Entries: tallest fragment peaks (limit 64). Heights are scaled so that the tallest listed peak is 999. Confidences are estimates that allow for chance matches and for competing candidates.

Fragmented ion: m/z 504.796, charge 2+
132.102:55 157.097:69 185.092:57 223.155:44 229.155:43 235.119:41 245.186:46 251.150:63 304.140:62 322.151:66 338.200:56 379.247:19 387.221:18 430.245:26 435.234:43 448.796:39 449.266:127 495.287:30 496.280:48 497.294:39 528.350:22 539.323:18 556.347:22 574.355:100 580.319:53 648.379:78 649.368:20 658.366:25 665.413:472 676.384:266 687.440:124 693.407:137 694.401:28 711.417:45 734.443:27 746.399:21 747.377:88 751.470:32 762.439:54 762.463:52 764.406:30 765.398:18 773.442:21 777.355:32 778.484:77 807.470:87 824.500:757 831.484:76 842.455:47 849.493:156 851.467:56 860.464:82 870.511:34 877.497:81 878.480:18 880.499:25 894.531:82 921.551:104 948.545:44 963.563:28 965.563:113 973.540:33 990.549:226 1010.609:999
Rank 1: SPHIKSNLL, 99%
PTMs: none
Chemical formula: C45H77N13O13
Monoisotopic mass: 1007.5764 Da
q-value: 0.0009
Protein: Peroxiredoxin-like 2C (PRXL2C, Q7RTV5)
Protein positions: 143-151
Species: Homo sapiens
Order not fixed by the main ion series: K5-N7
Explained peaks:
mz,ion
132.102,y1+ +L
245.186,y2+ +L
574.355,y5+ +KSN
687.440,y6+ +I
824.500,y7+ +H
921.551,y8+ +P
185.092,b2+ +SP
322.151,b3+ +H
435.234,b4+ +I
764.406,b7+ +KSN
556.347,y5-H2O+
807.470,y7-NH3+
304.140,b3-H2O+
746.399,b7-H2O+
747.377,b7-NH3+
860.464,b8-NH3+
430.245,b8-H2O++
157.097,a2+
496.280,precursor-NH3++
379.247,internal-HIK

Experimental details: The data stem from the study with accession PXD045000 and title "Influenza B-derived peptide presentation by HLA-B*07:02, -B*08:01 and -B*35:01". Species: Homo sapiens. The sample: strain: C1R.B*07:02; material: B-lymphoblastoid cells; genotype: transfected with HLA-B*07:02; treatment: uninfected; extract: HLA class I peptides immunopurified with W6/32 antibody; fraction: pool 5. No protease was added before measurement. The mass spectrometer was Q Exactive.